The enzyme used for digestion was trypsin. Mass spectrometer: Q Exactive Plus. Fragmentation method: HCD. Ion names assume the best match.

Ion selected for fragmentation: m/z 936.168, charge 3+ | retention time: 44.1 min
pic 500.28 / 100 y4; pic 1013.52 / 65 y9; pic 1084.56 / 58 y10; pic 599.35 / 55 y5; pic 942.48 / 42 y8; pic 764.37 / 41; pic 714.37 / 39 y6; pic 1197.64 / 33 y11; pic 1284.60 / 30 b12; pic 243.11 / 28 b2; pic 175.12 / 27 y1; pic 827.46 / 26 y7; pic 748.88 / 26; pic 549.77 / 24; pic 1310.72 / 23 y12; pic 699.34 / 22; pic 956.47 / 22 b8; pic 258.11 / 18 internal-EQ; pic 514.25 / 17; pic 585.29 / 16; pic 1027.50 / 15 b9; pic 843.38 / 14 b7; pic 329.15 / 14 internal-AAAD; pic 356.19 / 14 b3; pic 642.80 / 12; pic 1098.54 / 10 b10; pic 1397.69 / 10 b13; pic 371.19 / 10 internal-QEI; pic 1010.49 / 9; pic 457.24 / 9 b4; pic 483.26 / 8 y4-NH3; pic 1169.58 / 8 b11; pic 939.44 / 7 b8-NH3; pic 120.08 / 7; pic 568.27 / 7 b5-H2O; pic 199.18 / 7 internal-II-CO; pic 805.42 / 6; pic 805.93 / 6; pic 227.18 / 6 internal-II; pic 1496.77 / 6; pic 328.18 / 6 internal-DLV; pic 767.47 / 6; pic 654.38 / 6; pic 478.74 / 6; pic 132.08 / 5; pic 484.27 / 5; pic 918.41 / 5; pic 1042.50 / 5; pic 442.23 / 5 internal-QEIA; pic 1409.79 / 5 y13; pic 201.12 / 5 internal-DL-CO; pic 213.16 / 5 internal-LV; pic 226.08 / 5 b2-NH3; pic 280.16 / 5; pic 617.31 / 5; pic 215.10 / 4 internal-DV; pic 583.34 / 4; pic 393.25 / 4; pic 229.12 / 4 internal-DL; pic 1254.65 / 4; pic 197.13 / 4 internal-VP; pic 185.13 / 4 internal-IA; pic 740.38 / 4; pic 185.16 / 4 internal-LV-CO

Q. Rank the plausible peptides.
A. NQLTEQEIAAADLVIIAADIDVPLDR
Estimated confidence: 0.99